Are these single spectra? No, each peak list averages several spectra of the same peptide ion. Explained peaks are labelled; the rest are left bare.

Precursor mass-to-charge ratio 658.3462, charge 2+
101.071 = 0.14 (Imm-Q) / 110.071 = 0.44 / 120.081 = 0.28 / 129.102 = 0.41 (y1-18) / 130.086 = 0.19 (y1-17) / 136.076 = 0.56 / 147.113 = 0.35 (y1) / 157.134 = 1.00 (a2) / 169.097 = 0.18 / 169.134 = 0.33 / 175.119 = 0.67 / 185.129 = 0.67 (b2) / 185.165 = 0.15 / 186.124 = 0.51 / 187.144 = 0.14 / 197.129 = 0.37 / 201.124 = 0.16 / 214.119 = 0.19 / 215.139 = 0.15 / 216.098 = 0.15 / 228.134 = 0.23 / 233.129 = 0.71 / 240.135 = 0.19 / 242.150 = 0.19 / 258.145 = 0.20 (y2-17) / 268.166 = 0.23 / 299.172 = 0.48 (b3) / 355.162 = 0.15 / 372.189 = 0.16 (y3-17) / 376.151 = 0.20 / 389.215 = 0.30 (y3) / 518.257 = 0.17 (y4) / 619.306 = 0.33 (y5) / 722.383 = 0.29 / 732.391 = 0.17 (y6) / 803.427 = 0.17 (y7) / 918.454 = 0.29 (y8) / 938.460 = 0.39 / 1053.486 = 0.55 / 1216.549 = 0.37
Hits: {"ALNVDALTENQK": "99%"}
Explained intensity: 39%
Bonds covered: 9 of 11
From protein: Leucine--tRNA ligase (leuS, P07813)
Residues: 688-699
Organism: Escherichia coli
Order not shown by the fragments: A1-L2, N10-Q11

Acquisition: The sample was obtained from Escherichia coli. The fragments were produced by HCD.